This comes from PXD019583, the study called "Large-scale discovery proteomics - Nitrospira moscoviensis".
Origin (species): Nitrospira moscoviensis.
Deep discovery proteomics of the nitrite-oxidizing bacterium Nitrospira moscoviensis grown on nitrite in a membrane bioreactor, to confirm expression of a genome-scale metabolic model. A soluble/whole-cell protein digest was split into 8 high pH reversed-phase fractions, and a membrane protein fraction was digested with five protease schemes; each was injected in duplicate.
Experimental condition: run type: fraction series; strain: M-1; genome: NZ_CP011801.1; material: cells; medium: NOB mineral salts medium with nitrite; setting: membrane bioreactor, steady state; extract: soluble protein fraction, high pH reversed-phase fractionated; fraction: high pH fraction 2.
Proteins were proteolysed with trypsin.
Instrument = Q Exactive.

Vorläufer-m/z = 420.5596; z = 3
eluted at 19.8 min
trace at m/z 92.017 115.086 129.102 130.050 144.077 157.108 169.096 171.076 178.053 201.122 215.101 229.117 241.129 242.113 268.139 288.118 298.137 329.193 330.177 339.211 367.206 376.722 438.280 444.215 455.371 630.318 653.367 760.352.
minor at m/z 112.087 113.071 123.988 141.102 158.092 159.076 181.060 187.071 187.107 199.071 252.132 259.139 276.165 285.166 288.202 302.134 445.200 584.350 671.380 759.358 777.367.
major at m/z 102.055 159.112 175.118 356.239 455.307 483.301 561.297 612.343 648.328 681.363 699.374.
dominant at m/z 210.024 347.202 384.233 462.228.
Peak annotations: y1 at 175.118, y2 at 276.165, y3 at 347.202, y4 at 462.228, y5 at 561.297, y6 at 648.328, y7 at 777.367, b3 at 285.166, b4 at 384.233, b5 at 483.301, b6 at 612.343, b7 at 699.374, y1-H2O at 157.108, y1-NH3 at 158.092, y2-NH3 at 259.139, y3-H2O at 329.193, y3-NH3 at 330.177, y4-H2O at 444.215, y4-NH3 at 445.200, y6-H2O at 630.318, y7-H2O at 759.358, b3-NH3 at 268.139, b4-NH3 at 367.206, b7-H2O at 681.363, a4 at 356.239, a5 at 455.307, a6 at 584.350, a7 at 671.380, int DA-CO at 159.076, int SV-CO at 159.112, int SV-H2O at 169.096, int DA at 187.071, int SV at 187.107, int VE-CO at 201.122, int VD at 215.101, int VE at 229.117, int DAT at 288.118, int SVD at 302.134, E immonium at 102.055, R-NH3 immonium at 112.087
Peptide call: RAGVVESVDATR
How sure: 99%
Elemental formula: C51H90N18O19 | Calculated mass: 1258.6630 Da | Precursor error: -4.7 ppm | Intensity explained: 80% | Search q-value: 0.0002 | Organism: Nitrospira moscoviensis | Measured neutral mass: 1258.657 Da